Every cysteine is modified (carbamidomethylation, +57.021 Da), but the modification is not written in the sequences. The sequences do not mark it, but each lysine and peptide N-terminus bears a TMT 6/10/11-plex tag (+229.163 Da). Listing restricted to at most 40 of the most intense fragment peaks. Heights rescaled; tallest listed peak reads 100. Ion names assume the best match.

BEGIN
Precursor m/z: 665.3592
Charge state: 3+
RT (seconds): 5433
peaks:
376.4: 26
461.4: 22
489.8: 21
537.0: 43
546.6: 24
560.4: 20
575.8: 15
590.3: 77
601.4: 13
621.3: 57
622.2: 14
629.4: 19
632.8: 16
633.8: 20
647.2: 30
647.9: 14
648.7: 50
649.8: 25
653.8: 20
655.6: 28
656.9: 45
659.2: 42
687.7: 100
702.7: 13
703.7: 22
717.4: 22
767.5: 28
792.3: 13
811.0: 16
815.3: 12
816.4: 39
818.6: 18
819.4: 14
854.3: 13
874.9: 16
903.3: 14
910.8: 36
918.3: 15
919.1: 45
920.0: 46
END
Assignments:
461.4: y4
590.3: y5
816.4: y7
903.3: y8
687.7: y10++
818.6: y12++
621.3: b3
489.8: b4++
546.6: b5++
767.5: b9++
811.0: b10++
874.9: b11++
910.8: b12++
629.4: b7-H2O++
622.2: b3 13C
First choice: EFDKLSPEESQAR (near certain)
Modifications: only the fixed ones; Formula: C81[13C]8H142N20[15N]2O29; Calculated monoisotopic mass: 1993.0522 Da; Error: +1.8 ppm; Backbone bonds with an ion: 10 of 12; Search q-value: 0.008; Protein: Reticulocalbin-3 (Rcn3, Q8BH97); Location: 67-79; Species: Mus musculus; Stretches of unproven order: F2-D3, P7-E8

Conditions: The sample analysed here came from Mus musculus. Recorded for this sample: strain: C2C12; material: myoblast cells; treatment: APEX-galectin-1 proximity labeling; extract: streptavidin enrichment of biotinylated proteins. Proteins were subjected to digestion with trypsin. Fragment spectra were generated by CID and measured on Orbitrap Fusion. Fragment m/z values are accurate only to about 0.5.